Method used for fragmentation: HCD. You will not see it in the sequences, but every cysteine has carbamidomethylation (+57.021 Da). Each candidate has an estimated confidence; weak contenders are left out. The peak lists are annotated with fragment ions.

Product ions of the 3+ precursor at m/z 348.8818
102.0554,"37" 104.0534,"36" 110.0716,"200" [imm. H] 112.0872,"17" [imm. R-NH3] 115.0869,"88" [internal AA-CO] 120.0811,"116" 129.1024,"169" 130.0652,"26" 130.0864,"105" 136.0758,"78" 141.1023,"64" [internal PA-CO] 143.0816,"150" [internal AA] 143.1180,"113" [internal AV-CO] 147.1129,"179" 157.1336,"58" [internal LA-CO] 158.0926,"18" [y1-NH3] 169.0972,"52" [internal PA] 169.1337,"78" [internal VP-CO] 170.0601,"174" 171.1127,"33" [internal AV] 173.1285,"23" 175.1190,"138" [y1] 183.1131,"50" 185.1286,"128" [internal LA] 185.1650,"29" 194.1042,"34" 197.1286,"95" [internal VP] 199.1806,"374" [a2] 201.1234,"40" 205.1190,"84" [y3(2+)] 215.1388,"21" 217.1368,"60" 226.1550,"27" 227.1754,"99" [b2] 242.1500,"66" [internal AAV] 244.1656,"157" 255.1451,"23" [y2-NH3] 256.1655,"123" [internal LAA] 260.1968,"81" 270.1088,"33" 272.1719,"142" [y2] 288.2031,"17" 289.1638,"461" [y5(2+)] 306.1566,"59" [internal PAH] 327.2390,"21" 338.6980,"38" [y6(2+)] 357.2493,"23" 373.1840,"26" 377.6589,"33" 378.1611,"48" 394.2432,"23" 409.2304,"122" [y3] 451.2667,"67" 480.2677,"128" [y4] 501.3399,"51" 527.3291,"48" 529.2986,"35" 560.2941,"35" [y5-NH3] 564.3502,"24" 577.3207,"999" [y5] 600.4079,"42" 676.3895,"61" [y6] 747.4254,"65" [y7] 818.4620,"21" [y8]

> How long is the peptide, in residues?
It has 10 residues.

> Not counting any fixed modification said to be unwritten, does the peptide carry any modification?
Nope.

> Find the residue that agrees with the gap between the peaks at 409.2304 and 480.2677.
Subtraction gives 71.0373, which matches the residue mass of alanine (A) (71.0371).

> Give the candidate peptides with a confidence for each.
#1 LLAAVPAHPR, very strong, 99%

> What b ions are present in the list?
b2.

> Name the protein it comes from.
V-set and immunoglobulin domain-containing protein 10-like (VSIG10L, Q86VR7), residues 544 to 553.